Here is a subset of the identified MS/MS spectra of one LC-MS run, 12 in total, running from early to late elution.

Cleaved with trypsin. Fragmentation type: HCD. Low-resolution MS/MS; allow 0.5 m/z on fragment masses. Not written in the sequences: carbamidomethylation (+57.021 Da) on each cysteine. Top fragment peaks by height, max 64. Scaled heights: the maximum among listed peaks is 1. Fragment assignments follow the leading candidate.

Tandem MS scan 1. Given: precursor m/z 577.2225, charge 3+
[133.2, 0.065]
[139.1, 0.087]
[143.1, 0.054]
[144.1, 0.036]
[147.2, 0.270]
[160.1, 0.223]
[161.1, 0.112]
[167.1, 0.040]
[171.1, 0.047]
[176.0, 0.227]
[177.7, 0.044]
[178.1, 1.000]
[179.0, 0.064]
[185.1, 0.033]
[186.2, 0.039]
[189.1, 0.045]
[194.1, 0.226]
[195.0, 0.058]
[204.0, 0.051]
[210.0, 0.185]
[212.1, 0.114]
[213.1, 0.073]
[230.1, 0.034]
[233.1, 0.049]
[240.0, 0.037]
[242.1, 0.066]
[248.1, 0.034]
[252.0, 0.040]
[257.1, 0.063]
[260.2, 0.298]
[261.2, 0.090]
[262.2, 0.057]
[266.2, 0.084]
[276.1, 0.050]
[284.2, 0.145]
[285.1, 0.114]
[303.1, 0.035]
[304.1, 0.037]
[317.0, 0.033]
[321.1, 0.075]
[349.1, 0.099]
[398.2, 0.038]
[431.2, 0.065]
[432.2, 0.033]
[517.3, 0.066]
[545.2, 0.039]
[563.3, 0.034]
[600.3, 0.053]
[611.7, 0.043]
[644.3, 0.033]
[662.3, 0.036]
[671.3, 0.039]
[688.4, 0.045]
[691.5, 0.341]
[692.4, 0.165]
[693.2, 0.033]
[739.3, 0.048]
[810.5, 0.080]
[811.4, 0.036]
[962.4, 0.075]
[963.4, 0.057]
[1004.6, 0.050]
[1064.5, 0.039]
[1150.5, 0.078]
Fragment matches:
| m/z | ion |
|---|---|
| 147.2 | y1 |
| 260.2 | y2 |
| 303.1 | b2-H2O |
| 321.1 | b2 |
| 739.3 | y6 |
| 810.5 | y7 |
| 811.4 | y7 13C |
| 1004.6 | y9 |
Proposed peptide: CCSTGCGHACFGDIK
Match probability: 90%
Calculated mass: 1728.6477 Da; Matched intensity: 15%

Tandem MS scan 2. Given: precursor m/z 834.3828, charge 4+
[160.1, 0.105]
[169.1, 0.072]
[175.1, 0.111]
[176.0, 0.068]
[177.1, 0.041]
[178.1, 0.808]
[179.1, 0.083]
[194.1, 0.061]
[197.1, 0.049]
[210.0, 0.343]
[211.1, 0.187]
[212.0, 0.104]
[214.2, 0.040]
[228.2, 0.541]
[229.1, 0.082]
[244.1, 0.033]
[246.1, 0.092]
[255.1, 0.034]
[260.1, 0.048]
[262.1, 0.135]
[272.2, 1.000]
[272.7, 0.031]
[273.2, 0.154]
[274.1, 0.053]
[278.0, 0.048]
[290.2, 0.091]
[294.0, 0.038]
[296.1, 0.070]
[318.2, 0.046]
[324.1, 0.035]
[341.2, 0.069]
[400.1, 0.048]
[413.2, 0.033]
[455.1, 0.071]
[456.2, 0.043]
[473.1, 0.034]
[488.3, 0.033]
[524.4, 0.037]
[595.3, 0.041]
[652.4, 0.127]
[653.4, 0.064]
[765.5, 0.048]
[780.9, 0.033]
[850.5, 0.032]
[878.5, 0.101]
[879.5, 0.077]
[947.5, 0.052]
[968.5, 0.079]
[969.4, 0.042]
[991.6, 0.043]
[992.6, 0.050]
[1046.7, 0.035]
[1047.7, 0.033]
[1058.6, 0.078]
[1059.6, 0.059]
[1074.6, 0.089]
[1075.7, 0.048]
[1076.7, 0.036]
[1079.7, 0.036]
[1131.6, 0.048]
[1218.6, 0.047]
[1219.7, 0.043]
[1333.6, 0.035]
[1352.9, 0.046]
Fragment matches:
| m/z | ion |
|---|---|
| 175.1 | y1 |
| 194.1 | y3 2+ |
| 210.0 | b2-H2O |
| 228.2 | b2 |
| 272.2 | y2 |
| 341.2 | b3 |
| 524.4 | y4 |
| 595.3 | y5 |
| 968.5 | y8 |
| 969.4 | y8 13C |
| 1131.6 | y9 |
| 1218.6 | b11 |
| 1219.7 | b11 13C |
| 1333.6 | y11 |
Proposed peptide: VQIPVSRPDPEPVSENEQDSYDEEAHDPR
Match probability: 99%
Calculated mass: 3333.5022 Da; Matched intensity: 39%

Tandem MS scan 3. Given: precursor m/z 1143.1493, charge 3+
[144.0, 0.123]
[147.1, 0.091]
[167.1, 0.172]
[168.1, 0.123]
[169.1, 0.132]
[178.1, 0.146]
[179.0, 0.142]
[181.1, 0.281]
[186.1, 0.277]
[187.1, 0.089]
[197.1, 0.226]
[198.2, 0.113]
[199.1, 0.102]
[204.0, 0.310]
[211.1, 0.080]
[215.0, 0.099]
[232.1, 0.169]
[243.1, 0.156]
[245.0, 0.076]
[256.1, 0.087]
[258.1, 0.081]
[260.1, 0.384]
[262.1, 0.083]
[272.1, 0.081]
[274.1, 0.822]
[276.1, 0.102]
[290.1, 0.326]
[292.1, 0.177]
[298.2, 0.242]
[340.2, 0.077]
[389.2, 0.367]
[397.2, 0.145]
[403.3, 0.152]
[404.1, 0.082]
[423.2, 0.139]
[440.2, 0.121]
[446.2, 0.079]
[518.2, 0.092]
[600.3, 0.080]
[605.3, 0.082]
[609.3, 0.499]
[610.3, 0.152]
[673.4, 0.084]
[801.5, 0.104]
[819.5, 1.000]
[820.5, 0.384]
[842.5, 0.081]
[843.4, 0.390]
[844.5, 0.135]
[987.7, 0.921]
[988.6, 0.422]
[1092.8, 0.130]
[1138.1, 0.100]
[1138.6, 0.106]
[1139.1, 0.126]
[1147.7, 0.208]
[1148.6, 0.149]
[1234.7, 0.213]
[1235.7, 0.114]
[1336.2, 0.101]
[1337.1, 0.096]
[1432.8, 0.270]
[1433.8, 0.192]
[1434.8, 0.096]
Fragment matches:
| m/z | ion |
|---|---|
| 147.1 | y1 |
| 211.1 | b2-H2O |
| 258.1 | y2-H2O |
| 260.1 | y4 2+ or b4 2+ |
| 276.1 | y2 |
| 389.2 | b3 |
| 518.2 | b4 |
| 605.3 | b5 |
| 1147.7 | y11 |
| 1148.6 | y11 13C |
Proposed peptide: LDCESESEDQNKGGSESDELANGEVGGDRSEK
Match probability: 90%
Calculated mass: 3426.4237 Da; Matched intensity: 13%

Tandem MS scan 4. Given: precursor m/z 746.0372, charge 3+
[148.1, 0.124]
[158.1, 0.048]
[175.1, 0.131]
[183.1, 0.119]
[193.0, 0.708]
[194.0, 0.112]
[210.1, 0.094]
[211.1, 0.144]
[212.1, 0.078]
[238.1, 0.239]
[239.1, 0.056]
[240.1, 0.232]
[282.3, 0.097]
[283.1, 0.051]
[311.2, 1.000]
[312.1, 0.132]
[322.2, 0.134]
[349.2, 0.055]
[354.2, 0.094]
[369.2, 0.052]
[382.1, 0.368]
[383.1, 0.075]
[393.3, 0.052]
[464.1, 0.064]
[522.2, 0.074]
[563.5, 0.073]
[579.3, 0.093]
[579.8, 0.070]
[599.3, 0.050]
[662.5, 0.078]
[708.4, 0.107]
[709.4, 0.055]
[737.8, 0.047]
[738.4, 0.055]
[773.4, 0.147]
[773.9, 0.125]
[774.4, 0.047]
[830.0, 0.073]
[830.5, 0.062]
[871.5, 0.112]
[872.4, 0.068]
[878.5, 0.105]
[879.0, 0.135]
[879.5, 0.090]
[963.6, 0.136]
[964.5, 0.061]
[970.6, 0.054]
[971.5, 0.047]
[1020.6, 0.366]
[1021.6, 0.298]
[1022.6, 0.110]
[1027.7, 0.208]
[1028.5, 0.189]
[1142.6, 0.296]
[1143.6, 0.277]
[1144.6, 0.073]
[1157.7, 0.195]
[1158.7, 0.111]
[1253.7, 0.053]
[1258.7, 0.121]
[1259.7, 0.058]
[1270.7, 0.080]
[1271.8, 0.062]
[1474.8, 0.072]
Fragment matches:
| m/z | ion |
|---|---|
| 158.1 | y1-NH3 |
| 175.1 | y1 |
| 240.1 | b2 |
| 282.3 | y5 2+ |
| 311.2 | b3 |
| 354.2 | a4 |
| 382.1 | b4 |
| 383.1 | b4 13C |
| 393.3 | y3 |
| 464.1 | b5-NH3 |
| 563.5 | y5 |
| 579.3 | y11 2+ |
| 662.5 | y6 |
| 737.8 | y14 2+ |
| 773.4 | y15 2+ |
| 830.0 | y16 2+ |
| 878.5 | y17 2+ |
| 963.6 | y9 or y19 2+ |
| 1020.6 | y10 |
| 1021.6 | y10 13C |
| 1157.7 | y11 |
| 1158.7 | y11 13C |
| 1258.7 | y12 |
| 1259.7 | y12 13C |
| 1474.8 | y14 |
Proposed peptide: [Gln->pyro-Glu]-QQAAVPLASETHGGEDVAVFAR
Match probability: 99%
Calculated mass: 2235.0920 Da; Matched intensity: 47%

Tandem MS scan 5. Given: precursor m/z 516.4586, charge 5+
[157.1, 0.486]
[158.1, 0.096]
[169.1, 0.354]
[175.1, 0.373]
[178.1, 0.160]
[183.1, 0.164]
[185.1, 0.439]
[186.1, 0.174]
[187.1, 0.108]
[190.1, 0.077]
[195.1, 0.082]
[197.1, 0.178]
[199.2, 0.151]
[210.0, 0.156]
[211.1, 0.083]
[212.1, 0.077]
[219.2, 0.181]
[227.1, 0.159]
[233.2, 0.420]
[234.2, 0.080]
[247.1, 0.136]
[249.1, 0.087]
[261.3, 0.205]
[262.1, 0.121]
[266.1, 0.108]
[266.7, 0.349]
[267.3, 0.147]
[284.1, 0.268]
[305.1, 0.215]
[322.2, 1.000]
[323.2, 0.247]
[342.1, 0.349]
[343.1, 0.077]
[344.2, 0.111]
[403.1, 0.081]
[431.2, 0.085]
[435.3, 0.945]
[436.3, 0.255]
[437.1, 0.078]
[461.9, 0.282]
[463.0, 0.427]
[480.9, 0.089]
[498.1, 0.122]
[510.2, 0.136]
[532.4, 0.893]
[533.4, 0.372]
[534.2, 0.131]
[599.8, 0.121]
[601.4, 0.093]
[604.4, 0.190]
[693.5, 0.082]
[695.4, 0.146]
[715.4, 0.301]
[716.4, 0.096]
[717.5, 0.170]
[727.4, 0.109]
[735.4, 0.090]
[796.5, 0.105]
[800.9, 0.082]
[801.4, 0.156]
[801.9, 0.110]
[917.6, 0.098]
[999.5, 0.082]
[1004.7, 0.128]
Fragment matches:
| m/z | ion |
|---|---|
| 157.1 | a2 or y1-H2O |
| 175.1 | y1 |
| 185.1 | b2 |
| 266.7 | y4 2+ |
| 284.1 | b3 |
| 305.1 | y2-NH3 |
| 322.2 | y2 |
| 431.2 | b4 |
| 435.3 | y3 |
| 436.3 | y3 13C |
| 532.4 | y4 |
| 533.4 | y4 13C |
| 695.4 | y5 |
| 715.4 | b19 3+ |
| 727.4 | b13-H2O 2+ |
Proposed peptide: SPVFLYEDHTGKPAPEDYPLFR
Match probability: 90%
Calculated mass: 2577.2540 Da; Matched intensity: 46%

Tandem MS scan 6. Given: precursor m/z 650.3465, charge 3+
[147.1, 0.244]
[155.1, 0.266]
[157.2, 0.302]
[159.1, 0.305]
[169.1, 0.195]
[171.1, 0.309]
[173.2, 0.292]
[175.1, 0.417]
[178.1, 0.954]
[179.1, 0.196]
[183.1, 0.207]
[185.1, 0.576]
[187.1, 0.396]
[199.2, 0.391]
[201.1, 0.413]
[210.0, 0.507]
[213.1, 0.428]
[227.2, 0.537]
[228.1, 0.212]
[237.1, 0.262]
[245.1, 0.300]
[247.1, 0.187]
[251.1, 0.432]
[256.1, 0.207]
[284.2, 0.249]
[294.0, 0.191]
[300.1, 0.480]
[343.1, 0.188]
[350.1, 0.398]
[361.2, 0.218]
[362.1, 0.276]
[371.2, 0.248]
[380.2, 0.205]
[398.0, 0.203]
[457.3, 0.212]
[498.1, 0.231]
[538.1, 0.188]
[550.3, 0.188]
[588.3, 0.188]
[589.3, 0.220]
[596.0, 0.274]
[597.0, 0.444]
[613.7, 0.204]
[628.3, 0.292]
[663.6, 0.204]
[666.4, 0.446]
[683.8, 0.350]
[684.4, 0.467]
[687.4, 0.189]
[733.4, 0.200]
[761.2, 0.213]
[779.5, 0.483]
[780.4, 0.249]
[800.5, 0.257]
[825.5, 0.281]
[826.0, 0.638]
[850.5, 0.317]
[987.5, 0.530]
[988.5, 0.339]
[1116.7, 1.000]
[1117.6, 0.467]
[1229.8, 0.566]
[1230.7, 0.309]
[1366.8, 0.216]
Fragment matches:
| m/z | ion |
|---|---|
| 157.2 | y1-H2O |
| 159.1 | a2 |
| 169.1 | b2-H2O |
| 175.1 | y1 |
| 187.1 | b2 |
| 300.1 | b3 |
| 371.2 | b4 |
| 666.4 | y5 |
| 683.8 | y11 2+ |
| 733.4 | y12 2+ |
| 779.5 | y6 |
| 780.4 | y6 13C |
| 825.5 | y14 2+ |
| 850.5 | y7 |
| 987.5 | y8 |
| 988.5 | y8 13C |
| 1116.7 | y9 |
| 1117.6 | y9 13C |
| 1229.8 | y10 |
| 1230.7 | y10 13C |
| 1366.8 | y11 |
Proposed peptide: ADIALVHLEHAIQFSER
Match probability: 99%
Calculated mass: 1948.0167 Da; Matched intensity: 38%

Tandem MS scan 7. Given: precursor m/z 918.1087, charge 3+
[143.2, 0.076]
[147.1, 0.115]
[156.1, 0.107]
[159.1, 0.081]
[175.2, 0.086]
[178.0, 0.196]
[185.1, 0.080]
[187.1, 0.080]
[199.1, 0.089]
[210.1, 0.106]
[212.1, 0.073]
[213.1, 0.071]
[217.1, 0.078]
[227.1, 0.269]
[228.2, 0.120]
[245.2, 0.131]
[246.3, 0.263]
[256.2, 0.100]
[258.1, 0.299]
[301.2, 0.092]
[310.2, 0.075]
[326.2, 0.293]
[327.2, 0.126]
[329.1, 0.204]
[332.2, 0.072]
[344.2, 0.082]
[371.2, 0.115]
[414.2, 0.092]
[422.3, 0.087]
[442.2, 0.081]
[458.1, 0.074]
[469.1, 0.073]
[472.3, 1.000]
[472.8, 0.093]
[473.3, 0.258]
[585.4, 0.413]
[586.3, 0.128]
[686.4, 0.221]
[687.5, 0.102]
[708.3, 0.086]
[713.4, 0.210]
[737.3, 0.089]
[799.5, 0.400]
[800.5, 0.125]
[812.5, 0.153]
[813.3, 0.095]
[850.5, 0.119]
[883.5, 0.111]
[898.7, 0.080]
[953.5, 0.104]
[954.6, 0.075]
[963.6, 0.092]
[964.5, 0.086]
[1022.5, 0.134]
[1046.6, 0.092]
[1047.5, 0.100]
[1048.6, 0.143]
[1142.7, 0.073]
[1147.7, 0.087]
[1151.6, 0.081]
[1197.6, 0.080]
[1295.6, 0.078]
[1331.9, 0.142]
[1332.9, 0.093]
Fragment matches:
| m/z | ion |
|---|---|
| 143.2 | b2 |
| 147.1 | y1 |
| 246.3 | y2 |
| 258.1 | b3 |
| 329.1 | b4 |
| 442.2 | b5 |
| 472.3 | y4 |
| 585.4 | y5 |
| 586.3 | y5 13C |
| 686.4 | y6 |
| 687.5 | y6 13C |
| 713.4 | b8 |
| 737.3 | y13 2+ |
| 799.5 | y7 |
| 800.5 | y7 13C |
| 850.5 | b9 |
| 898.7 | y8 |
| 1022.5 | b11 |
| 1142.7 | y10 |
| 1151.6 | b12 |
Proposed peptide: AADALSALHGDEQDSEDEVLTLPEVK
Match probability: 99%
Calculated mass: 2751.3087 Da; Matched intensity: 47%

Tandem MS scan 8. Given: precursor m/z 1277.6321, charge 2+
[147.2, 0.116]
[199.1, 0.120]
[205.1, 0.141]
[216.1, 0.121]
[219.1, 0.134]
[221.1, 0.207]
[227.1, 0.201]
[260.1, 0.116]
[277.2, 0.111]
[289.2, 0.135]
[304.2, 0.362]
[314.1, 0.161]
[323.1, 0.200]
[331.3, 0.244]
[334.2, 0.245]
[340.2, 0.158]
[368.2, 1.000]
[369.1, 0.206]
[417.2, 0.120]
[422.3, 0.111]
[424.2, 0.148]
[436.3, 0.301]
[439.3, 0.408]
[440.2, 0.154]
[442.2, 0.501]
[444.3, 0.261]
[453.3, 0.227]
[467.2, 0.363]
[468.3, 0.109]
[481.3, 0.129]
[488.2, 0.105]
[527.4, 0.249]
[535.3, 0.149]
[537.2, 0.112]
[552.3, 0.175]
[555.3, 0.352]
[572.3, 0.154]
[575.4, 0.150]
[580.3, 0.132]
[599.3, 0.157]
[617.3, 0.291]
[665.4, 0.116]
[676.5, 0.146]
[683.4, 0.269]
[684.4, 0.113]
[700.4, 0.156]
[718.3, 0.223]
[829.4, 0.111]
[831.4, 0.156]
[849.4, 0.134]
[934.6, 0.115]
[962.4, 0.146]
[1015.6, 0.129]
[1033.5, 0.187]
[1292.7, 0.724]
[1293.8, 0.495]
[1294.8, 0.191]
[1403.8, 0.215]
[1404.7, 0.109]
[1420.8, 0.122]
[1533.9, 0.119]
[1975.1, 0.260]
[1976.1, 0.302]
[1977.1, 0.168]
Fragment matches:
| m/z | ion |
|---|---|
| 147.2 | y1 |
| 221.1 | b2 |
| 260.1 | y2 |
| 331.3 | y3 |
| 340.2 | a3 |
| 368.2 | b3 |
| 369.1 | b3 13C |
| 439.3 | a4 |
| 444.3 | y4 |
| 467.2 | b4 |
| 468.3 | b4 13C |
| 552.3 | a5 |
| 575.4 | y5 |
| 580.3 | b5 |
| 676.5 | y6 |
| 831.4 | y14 2+ |
| 934.6 | y8 |
| 1292.7 | y11 |
| 1293.8 | y11 13C |
| 1420.8 | y12 |
| 1533.9 | y13 |
| 1975.1 | y17 |
| 1976.1 | y17 13C |
Proposed peptide: YGFVLPESQIQPTCEETMLAIK
Match probability: 99%
Calculated mass: 2553.2495 Da; Matched intensity: 45%

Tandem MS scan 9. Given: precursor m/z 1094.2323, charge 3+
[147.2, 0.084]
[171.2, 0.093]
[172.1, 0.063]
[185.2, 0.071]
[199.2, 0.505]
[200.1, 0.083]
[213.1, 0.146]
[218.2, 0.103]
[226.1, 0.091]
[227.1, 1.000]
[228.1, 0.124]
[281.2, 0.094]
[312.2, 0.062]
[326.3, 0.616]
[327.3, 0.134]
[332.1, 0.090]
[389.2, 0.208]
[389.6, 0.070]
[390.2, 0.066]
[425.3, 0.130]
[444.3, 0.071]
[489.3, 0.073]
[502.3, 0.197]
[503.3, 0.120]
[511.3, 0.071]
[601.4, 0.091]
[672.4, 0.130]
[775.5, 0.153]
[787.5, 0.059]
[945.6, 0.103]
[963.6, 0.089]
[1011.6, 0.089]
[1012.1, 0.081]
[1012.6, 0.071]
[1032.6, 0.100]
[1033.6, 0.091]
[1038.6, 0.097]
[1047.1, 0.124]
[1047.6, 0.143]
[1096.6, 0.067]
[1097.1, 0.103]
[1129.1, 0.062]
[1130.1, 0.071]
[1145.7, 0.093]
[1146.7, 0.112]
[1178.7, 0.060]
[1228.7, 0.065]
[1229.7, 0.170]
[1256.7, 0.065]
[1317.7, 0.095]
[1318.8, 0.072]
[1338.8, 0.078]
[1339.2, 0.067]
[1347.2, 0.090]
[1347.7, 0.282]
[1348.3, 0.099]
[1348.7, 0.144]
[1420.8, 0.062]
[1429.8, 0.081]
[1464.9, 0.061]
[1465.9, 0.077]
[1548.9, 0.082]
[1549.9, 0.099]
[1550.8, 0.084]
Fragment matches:
| m/z | ion |
|---|---|
| 147.2 | y1 |
| 199.2 | a2 |
| 218.2 | y2 |
| 227.1 | b2 |
| 326.3 | b3 |
| 332.1 | y3 |
| 389.2 | y4 |
| 425.3 | b4 |
| 502.3 | y5 |
| 601.4 | y6 |
| 672.4 | y7 |
| 787.5 | y8 |
| 945.6 | y10 |
| 1032.6 | y11 |
| 1145.7 | y12 |
| 1228.7 | a10 |
| 1256.7 | b10 |
| 1317.7 | y14 |
| 1318.8 | y14 13C |
| 1347.2 | y24 2+ |
| 1464.9 | y15 |
Proposed peptide: LLVVYPWTQRFFEHFGDLSSADAVLGNAK
Match probability: 99%
Calculated mass: 3279.6717 Da; Matched intensity: 49%

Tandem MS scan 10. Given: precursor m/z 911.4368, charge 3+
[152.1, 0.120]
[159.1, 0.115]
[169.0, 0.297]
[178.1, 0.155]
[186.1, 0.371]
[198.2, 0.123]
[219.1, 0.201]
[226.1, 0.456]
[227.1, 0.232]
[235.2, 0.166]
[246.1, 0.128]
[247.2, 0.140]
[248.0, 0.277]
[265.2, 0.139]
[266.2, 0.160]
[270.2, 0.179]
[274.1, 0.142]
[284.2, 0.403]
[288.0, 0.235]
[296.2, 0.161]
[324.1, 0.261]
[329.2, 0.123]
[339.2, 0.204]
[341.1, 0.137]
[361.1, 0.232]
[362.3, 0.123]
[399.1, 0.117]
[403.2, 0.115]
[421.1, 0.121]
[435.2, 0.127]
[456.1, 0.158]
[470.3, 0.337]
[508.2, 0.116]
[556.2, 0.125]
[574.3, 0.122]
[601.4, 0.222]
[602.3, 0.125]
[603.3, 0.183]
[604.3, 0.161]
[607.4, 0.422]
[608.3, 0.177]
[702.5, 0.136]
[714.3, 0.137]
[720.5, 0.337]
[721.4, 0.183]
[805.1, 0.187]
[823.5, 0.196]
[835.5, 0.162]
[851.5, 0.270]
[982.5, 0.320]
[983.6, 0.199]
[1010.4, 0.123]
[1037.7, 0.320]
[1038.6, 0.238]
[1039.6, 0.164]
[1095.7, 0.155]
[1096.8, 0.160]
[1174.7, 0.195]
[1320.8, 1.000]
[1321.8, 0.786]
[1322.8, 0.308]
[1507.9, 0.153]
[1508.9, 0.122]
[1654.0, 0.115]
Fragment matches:
| m/z | ion |
|---|---|
| 159.1 | Imm-W |
| 169.0 | b2-NH3 |
| 186.1 | b2 |
| 266.2 | y2-H2O |
| 284.2 | y2 |
| 341.1 | b4-NH3 |
| 456.1 | b5-NH3 |
| 470.3 | y3 |
| 603.3 | b6-NH3 |
| 607.4 | y4 |
| 608.3 | y4 13C |
| 702.5 | y5-H2O |
| 720.5 | y5 |
| 721.4 | y5 13C |
| 835.5 | y6 |
| 982.5 | y7 |
| 983.6 | y7 13C |
| 1095.7 | y8 |
| 1320.8 | y10 |
| 1321.8 | y10 13C |
Proposed peptide: GQDGDFVSCIFSVPQLFDLHWHK
Match probability: 90%
Calculated mass: 2731.2853 Da; Matched intensity: 44%

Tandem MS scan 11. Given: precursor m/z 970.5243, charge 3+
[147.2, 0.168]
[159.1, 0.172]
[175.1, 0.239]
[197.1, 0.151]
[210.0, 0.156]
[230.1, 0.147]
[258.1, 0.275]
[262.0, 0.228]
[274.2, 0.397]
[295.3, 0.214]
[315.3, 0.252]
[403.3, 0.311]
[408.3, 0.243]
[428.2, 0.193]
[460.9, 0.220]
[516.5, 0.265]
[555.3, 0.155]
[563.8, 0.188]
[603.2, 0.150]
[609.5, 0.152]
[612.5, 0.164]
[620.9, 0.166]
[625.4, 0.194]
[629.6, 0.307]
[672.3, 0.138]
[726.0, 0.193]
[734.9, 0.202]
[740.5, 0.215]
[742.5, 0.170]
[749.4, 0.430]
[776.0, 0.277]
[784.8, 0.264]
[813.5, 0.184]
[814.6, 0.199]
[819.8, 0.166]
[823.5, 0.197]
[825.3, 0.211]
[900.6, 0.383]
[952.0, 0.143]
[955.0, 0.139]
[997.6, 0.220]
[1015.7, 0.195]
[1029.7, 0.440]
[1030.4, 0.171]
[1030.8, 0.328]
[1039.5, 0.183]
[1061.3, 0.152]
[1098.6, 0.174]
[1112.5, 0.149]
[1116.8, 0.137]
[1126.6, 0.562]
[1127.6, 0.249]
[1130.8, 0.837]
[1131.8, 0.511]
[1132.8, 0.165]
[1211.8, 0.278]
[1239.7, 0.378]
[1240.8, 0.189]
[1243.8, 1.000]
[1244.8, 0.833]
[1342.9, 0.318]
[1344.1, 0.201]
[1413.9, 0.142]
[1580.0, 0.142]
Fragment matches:
| m/z | ion |
|---|---|
| 175.1 | y1 |
| 197.1 | b2-NH3 |
| 274.2 | y2 |
| 315.3 | y5 2+ |
| 403.3 | y3 |
| 516.5 | y4 |
| 563.8 | b11 2+ |
| 612.5 | y5-NH3 |
| 629.6 | y5 |
| 742.5 | y6 |
| 749.4 | b14 2+ |
| 784.8 | b15 2+ |
| 813.5 | y7 |
| 823.5 | b8 |
| 900.6 | y8 |
| 997.6 | b10 |
| 1029.7 | y9 |
| 1098.6 | a11 |
| 1126.6 | b11 |
| 1127.6 | b11 13C |
| 1130.8 | y10 |
| 1131.8 | y10 13C |
| 1239.7 | b12 |
| 1240.8 | b12 13C |
| 1243.8 | y11 |
| 1244.8 | y11 13C |
| 1342.9 | y12 |
| 1344.1 | y12 13C |
| 1413.9 | y13 |
Proposed peptide: VNGRPLADSSELQEAVLTESALLLEVR
Match probability: 99%
Calculated mass: 2908.5506 Da; Matched intensity: 60%

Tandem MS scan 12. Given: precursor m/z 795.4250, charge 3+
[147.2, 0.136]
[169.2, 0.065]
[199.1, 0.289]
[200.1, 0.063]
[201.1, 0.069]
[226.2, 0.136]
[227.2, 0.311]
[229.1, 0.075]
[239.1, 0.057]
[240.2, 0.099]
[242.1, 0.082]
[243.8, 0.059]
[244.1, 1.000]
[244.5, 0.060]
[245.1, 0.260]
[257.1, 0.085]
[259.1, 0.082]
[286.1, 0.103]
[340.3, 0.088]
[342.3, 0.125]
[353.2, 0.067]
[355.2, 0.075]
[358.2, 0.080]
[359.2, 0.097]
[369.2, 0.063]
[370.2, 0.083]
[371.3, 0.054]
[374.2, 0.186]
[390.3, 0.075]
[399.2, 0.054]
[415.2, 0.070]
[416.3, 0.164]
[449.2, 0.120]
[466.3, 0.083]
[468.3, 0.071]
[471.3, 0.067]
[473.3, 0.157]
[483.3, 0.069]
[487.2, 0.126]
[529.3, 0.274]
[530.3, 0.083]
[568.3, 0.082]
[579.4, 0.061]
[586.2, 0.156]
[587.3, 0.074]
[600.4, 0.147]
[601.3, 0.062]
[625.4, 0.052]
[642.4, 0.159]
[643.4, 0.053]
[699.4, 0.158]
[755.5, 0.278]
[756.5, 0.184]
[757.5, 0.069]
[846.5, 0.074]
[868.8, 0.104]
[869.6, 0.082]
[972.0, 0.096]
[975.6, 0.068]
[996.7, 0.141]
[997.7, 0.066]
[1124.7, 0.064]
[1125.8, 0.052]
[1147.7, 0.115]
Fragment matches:
| m/z | ion |
|---|---|
| 147.2 | y1 |
| 199.1 | a2 |
| 226.2 | y2-H2O |
| 227.2 | b2 |
| 244.1 | y2 |
| 342.3 | b3 |
| 359.2 | y3 |
| 399.2 | y4-NH3 |
| 416.3 | y4 |
| 471.3 | b4 |
| 529.3 | y5 |
| 530.3 | y5 13C |
| 600.4 | b5 |
| 601.3 | b5 13C |
| 625.4 | y6-NH3 |
| 642.4 | y6 |
| 643.4 | y6 13C |
| 699.4 | b6 |
| 755.5 | y7 |
| 846.5 | b7 |
| 975.6 | b8 |
| 996.7 | y9 |
| 997.7 | y9 13C |
| 1124.7 | y10 |
| 1125.8 | y10 13C |
| 1147.7 | b10 |
Proposed peptide: ILDEEVFEGDIQQLLIIGDPK
Match probability: 99%
Calculated mass: 2383.2523 Da; Matched intensity: 54%